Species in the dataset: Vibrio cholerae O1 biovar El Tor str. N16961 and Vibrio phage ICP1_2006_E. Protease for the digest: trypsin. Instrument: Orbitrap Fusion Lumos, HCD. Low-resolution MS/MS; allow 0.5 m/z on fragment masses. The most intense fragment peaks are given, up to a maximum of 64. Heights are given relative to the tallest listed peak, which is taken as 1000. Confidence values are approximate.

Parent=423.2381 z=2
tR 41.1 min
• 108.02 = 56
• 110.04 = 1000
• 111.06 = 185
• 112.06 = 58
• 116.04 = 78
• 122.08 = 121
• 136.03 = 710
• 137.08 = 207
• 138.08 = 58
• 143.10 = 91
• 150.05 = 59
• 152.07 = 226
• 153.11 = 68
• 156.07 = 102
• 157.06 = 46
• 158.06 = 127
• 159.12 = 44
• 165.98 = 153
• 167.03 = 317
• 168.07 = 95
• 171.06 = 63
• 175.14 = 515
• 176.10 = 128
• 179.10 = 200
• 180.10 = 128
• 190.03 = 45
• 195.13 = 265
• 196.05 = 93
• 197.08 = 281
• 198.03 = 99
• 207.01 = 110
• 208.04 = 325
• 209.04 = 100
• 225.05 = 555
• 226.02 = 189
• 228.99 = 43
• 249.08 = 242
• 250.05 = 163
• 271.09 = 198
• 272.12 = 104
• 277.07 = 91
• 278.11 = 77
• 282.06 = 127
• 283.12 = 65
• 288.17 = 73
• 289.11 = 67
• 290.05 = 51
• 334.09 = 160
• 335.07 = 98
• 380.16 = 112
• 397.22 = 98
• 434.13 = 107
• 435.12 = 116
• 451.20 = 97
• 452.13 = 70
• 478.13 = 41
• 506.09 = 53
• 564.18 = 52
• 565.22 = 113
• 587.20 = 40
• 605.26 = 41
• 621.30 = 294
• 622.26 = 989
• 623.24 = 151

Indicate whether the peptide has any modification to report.
No modifications to list.

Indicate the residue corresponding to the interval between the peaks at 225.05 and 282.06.
Here the gap is 57.01, a match for glycine (G) with its residue mass of 57.02.

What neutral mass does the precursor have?
In daltons, 844.462, from (m/z − 1.00728) × 2.

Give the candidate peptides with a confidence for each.
SHGIYIR
Assignment confidence: firm, 99%

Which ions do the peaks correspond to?
y1	175.14
y2	288.17
y3	451.20
y4	564.18
y5	621.30
b2	225.05
b3	282.06
y1-NH3	158.06
b2-H2O	207.01
a2	197.08
imm(H)	110.04
imm(Y)	136.03

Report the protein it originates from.
Putative major head protein (ORF122, F1D1E5, Vibrio phage), residues 124 to 130.

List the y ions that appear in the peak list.
y1, y2, y3, y4 and y5.